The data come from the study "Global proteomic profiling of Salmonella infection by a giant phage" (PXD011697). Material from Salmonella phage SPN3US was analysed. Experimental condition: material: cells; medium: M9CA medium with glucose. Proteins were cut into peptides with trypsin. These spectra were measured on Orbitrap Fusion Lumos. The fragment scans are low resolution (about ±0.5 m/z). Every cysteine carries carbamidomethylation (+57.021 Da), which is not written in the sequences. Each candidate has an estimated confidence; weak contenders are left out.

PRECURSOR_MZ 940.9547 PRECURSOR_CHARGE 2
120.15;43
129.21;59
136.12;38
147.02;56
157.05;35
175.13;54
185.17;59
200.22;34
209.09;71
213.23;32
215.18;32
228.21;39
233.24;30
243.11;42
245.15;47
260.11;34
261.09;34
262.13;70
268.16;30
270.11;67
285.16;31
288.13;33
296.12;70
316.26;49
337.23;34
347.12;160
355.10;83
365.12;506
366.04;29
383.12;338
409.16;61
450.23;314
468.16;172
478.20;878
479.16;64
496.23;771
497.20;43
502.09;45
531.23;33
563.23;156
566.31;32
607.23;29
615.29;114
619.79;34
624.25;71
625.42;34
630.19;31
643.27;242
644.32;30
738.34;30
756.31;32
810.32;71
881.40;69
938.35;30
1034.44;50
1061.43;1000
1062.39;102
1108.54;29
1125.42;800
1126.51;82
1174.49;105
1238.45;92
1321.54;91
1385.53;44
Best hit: (pyro)-QPSSLFIPM(ox)AWQSFSR (confident, 98%)
Molecular formula: C87H125N21O24S
Calculated mass: 1879.8927 Da
Error: +1.1 ppm
Explained intensity: 64%
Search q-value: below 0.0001
Order taken from the database: Q1-P2, L5-F6, P8-M9, Q12-S13
Annotated peaks: 120.15 = immonium F, 157.05 = y1-H2O+, 175.13 = y1+, 209.09 = b2+, 245.15 = y2-NH3+, 262.13 = y2+, 268.16 = a3+, 296.12 = b3+, 355.10 = a4+, 365.12 = b4-H2O+, 383.12 = b4+, 409.16 = y3+, 468.16 = a5+, 478.20 = b5-H2O+, 496.23 = y4+ or b5+, 563.23 = y9++, 607.23 = y5-NH3+, 615.29 = a6+, 619.79 = y10++, 624.25 = y5+, 643.27 = b6+, 644.32 = b6+ M+1, 738.34 = b7-H2O+, 756.31 = b7+, 810.32 = y6+, 881.40 = y7+, 1108.54 = y9-NH3+, 1125.42 = y9+, 1126.51 = y9+ M+1, 1238.45 = y10+